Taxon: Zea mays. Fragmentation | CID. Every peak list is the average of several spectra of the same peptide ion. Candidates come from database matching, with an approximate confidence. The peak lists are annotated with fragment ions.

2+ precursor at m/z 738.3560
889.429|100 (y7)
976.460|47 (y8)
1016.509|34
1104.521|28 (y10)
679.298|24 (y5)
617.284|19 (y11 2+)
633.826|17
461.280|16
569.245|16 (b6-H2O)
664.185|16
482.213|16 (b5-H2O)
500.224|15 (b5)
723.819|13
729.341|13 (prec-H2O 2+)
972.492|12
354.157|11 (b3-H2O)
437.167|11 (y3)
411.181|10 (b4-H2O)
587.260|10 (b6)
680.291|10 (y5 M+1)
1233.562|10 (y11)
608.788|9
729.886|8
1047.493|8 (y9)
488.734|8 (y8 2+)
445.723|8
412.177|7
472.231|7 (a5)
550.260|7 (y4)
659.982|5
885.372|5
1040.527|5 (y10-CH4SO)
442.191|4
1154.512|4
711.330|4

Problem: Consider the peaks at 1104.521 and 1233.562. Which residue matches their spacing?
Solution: A difference of 129.041 is observed; it matches glutamate (E), residue mass 129.043.

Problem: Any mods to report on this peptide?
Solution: Yes, specifically oxidation on M11.

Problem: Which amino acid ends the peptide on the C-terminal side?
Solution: Arginine, symbol R.

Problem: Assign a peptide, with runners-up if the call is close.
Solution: ELEGASPLEIM[Oxidation]DR - secure

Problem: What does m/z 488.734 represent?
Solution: The annotation at m/z 488.734 is y8 2+, which stands for the last 8 residues (SPLEIMDR), charge 2+.

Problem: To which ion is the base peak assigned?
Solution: The ion y7 accounts for m/z 889.429: the last 7 residues (PLEIMDR), charge 1+.